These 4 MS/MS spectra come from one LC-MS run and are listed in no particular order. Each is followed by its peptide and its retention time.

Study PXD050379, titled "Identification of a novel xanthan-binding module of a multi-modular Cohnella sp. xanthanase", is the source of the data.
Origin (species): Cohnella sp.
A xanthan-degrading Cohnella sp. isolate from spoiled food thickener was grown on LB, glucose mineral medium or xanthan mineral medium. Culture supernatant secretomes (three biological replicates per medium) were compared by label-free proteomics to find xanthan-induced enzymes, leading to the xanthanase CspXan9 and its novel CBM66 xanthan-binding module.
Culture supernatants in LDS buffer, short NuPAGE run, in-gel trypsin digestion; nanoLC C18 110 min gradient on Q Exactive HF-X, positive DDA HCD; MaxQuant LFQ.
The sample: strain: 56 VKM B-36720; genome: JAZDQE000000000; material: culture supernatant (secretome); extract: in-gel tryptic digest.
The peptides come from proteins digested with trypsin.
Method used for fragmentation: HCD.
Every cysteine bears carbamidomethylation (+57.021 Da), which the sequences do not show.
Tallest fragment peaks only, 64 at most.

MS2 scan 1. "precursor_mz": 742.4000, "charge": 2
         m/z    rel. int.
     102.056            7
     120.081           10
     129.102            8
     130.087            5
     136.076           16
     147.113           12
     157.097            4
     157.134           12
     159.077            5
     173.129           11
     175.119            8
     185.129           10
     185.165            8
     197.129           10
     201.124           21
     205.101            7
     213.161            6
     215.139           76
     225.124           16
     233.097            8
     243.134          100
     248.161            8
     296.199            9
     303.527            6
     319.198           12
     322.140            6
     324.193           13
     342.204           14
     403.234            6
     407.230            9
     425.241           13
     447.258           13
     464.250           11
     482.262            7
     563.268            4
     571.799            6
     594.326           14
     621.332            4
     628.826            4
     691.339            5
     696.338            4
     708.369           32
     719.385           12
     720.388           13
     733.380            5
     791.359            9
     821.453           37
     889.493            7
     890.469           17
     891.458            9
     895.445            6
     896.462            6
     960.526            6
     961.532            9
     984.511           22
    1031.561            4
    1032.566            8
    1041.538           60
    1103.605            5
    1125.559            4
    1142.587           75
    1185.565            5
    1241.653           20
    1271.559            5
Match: ELVTGYLNFQATK 99%
Peaks accounted for:
mz,ion
147.113,y1
248.161,y2
319.198,y3
447.258,y4
594.326,y5
708.369,y6
821.453,y7
984.511,y8
1041.538,y9
1142.587,y10
571.799,y10^2
1241.653,y11
621.332,y11^2
243.134,b2
342.204,b3
890.469,b8
129.102,y1-H2O
130.087,y1-NH3
691.339,y6-NH3
1125.559,y10-NH3
225.124,b2-H2O
324.193,b3-H2O
425.241,b4-H2O
482.262,b5-H2O
102.056,a1
215.139,a2
159.077,internal TG
173.129,internal VT-CO
185.165,internal LV-CO
201.124,internal VT
213.161,internal LV
322.140,internal TGY
120.081,imm. F
136.076,imm. Y
RT (min): 52.9

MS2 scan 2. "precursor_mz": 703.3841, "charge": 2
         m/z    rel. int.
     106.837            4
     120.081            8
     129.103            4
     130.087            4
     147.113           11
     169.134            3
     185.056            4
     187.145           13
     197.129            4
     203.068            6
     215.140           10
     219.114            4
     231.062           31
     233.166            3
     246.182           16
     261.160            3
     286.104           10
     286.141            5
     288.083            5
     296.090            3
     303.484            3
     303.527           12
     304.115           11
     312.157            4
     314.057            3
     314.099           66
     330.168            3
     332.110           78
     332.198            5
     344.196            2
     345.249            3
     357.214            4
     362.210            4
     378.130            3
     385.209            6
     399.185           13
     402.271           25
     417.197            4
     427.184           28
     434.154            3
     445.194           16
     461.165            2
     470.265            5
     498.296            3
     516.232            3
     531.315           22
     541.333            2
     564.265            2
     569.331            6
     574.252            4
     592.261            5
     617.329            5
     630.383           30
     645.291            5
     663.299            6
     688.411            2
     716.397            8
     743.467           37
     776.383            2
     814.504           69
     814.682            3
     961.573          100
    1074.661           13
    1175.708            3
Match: DDTLFALVEGVVK 99%
Peaks accounted for:
mz,ion
147.113,y1
246.182,y2
345.249,y3
402.271,y4
531.315,y5
630.383,y6
743.467,y7
814.504,y8
961.573,y9
1074.661,y10
1175.708,y11
231.062,b2
332.110,b3
445.194,b4
592.261,b5
663.299,b6
776.383,b7
129.103,y1-H2O
130.087,y1-NH3
314.099,b3-H2O
427.184,b4-H2O
574.252,b5-H2O
645.291,b6-H2O
203.068,a2
304.115,a3
417.197,a4
564.265,a5
187.145,internal TL-CO
197.129,internal TL-H2O
215.140,internal TL
219.114,internal FA
233.166,internal LF-CO
261.160,internal LF
286.141,internal VEG
312.157,internal DTL-H2O
330.168,internal DTL
332.198,internal LFA
344.196,internal TLF-H2O
362.210,internal TLF
385.209,internal VEGV
120.081,imm. F
RT (min): 69.0

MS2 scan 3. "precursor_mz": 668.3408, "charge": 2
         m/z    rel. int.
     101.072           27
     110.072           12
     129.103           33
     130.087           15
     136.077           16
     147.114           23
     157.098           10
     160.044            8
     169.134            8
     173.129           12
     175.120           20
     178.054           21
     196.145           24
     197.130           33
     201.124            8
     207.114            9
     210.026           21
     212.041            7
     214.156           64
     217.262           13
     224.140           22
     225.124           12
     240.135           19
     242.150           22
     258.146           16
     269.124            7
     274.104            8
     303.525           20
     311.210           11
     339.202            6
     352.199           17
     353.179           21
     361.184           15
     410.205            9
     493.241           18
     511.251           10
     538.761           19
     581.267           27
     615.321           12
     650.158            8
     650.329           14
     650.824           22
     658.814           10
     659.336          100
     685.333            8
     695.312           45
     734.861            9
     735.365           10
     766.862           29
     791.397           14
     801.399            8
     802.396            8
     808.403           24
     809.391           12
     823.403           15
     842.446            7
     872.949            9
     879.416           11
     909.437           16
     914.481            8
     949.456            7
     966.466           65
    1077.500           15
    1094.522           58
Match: QIQGTINGYGER 99%
Peaks accounted for:
mz,ion
175.120,y1
361.184,y3
581.267,y5
695.312,y6
808.403,y7
909.437,y8
966.466,y9
1094.522,y10
242.150,b2
1077.500,y10-NH3
538.761,y10-H2O^2
224.140,b2-H2O
225.124,b2-NH3
352.199,b3-H2O
353.179,b3-NH3
410.205,b4-NH3
511.251,b5-NH3
101.072,a1
214.156,a2
659.336,p-H2O^2
136.077,imm. Y
RT (min): 35.2

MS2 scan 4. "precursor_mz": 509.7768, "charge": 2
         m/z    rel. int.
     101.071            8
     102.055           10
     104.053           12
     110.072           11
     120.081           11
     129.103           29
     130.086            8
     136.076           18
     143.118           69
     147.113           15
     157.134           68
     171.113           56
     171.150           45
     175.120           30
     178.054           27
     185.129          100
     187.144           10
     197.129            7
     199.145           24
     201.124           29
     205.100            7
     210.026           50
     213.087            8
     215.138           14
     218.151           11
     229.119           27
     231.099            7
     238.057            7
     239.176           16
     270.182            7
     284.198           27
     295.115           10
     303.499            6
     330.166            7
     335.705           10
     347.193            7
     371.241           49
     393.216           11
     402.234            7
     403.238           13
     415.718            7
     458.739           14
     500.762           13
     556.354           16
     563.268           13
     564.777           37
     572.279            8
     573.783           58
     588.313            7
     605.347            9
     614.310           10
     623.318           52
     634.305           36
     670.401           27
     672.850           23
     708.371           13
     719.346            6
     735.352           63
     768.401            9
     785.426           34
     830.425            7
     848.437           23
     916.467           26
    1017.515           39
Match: GLLTATDEAK 99%
Peaks accounted for:
mz,ion
147.113,y1
218.151,y2
347.193,y3
563.268,y5
634.305,y6
735.352,y7
848.437,y8
171.113,b2
284.198,b3
129.103,y1-H2O
130.086,y1-NH3
201.124,y2-NH3
330.166,y3-NH3
830.425,y8-H2O
415.718,y8-H2O^2
143.118,a2
102.055,imm. E
RT (min): 38.0